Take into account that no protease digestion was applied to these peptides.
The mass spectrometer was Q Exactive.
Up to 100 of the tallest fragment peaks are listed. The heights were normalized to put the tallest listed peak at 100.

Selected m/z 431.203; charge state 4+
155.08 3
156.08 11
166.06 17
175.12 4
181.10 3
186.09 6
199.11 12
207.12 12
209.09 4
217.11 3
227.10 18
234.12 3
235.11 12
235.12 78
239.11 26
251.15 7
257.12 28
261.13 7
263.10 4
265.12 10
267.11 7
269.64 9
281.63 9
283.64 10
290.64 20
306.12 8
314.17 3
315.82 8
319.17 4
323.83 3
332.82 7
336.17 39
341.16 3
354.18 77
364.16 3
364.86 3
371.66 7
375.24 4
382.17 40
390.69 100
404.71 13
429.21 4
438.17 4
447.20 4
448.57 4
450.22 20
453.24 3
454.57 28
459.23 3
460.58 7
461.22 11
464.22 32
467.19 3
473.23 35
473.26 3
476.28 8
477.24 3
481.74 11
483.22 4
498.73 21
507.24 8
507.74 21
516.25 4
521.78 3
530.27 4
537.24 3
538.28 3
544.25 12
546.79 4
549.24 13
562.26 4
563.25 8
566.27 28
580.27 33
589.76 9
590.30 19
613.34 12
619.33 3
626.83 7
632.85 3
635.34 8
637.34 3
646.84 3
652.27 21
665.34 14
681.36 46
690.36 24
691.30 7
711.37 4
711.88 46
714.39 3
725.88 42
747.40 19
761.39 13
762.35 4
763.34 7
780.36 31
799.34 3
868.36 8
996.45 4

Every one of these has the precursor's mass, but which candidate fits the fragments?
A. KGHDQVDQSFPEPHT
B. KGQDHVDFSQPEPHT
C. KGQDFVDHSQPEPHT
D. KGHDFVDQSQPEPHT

Answer: B

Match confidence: 99%
Fragment assignments: {"y2": 257.12, "y3": 354.18, "y4": 483.22, "y5": 580.27, "y5++": 290.64, "b4": 429.21, "b5": 566.27, "b5++": 283.64, "b6": 665.34, "b7": 780.36, "b7++": 390.69, "b8++": 464.22, "b9++": 507.74, "y2-H2O": 239.11, "y3-H2O": 336.17, "y5-H2O": 562.26, "y5-H2O++": 281.63, "y6-NH3": 691.30, "b5-NH3": 549.24, "b7-H2O": 762.35, "b7-NH3": 763.34, "b7-NH3++": 382.17, "b9-H2O": 996.45, "b9-H2O++": 498.73, "b10-NH3++": 563.25, "a5": 538.28, "a6": 637.34, "internal-GQ": 186.09, "internal-PE-CO": 199.11, "internal-PH-CO": 207.12, "internal-PE-H2O": 209.09, "internal-PE": 227.10, "internal-FS": 235.11, "internal-PH": 235.12, "internal-DF": 263.10, "internal-EPH": 364.16, "internal-GQDH": 438.17, "internal-PEPH": 461.22, "internal-DHVD": 467.19}